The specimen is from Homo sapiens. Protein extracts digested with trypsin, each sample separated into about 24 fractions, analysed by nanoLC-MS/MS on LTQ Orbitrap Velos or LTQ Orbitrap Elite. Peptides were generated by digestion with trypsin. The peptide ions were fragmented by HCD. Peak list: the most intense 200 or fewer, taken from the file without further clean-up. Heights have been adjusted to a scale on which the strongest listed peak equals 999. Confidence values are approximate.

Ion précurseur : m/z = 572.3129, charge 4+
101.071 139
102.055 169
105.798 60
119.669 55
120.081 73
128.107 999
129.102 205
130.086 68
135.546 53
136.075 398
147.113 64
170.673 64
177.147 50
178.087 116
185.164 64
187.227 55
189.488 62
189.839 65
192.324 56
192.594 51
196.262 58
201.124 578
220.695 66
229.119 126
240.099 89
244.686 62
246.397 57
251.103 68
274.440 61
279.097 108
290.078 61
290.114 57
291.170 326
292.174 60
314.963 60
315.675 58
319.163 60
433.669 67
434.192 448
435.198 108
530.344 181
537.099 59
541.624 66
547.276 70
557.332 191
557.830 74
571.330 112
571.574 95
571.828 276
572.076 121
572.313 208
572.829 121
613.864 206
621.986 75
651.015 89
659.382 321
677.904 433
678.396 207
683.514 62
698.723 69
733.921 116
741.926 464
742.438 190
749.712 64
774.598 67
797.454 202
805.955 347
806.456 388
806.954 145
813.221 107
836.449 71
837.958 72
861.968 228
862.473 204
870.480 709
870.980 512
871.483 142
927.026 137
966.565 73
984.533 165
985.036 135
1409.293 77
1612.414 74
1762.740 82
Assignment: (ac)-LYDIEQQQIRNALENIRK
How sure: 99%
PTMs: acetylation on the N-terminus
Precursor error: +4.2 ppm
Share of listed intensity explained: 71%
Protein: Lambda-crystallin homolog (CRYL1, Q9Y2S2)
Protein positions: 34-51
Taxon: Homo sapiens
Labelled peaks: 147.113 y1, 530.344 y4, 659.382 y5, 557.332 y9 2+, 613.864 y10 2+, 677.904 y11 2+, 741.926 y12 2+, 805.955 y13 2+, 870.480 y14 2+, 927.026 y15 2+, 984.533 y16 2+, 319.163 b2, 434.192 b3, 547.276 b4, 129.102 y1-H2O, 130.086 y1-NH3, 797.454 y13-NH3 2+, 861.968 y14-NH3 2+, 128.107 a1, 291.170 a2, 572.313 parent 4+, 201.124 int DI-CO, 229.119 int DI, 251.103 int YD-CO, 279.097 int YD, 101.071 imm. Q, 102.055 imm. E, 136.075 imm. Y, 292.174 a2 isotope, 435.198 b3 isotope, 557.830 y9 2+ isotope, 806.456 y13 2+ isotope, 806.954 y13 2+ 2nd isotope, 862.473 y14-NH3 2+ isotope, 870.980 y14 2+ isotope, 871.483 y14 2+ 2nd isotope, 985.036 y16 2+ isotope